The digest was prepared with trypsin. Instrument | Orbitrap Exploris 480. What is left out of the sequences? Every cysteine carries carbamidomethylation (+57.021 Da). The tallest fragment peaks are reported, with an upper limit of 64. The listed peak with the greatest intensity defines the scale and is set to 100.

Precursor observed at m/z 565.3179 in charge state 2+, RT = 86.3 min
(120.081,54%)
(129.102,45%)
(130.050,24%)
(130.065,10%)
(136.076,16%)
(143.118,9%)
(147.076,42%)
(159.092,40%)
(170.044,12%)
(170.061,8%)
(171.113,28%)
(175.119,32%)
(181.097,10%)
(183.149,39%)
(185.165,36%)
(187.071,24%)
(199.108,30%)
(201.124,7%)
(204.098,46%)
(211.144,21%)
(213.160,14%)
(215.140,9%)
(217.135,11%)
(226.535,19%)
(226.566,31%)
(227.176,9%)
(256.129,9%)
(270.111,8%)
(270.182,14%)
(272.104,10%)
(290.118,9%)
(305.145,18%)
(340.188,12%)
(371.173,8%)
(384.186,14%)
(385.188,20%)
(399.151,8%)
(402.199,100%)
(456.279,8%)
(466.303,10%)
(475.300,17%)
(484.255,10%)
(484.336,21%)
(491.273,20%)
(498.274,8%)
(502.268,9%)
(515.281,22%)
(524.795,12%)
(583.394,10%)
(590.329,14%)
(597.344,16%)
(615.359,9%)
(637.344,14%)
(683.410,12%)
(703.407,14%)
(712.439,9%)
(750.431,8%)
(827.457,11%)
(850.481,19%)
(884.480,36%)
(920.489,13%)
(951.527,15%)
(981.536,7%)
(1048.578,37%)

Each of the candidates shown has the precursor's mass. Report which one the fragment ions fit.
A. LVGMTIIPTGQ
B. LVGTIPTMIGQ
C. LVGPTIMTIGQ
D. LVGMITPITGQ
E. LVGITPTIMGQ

Answer: A

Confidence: high, 99%
Annotation: 130.050: y1-NH3, 147.076: y1, 185.165: a2, 187.071: y2-NH3, 204.098: y2, 213.160: b2, 256.129: internal PTG, 270.182: b3, 290.118: internal GMT, 305.145: y3, 384.186: y4-H2O, 402.199: y4, 484.255: b5-H2O, 502.268: b5, 515.281: y5, 597.344: b6-H2O, 615.359: b6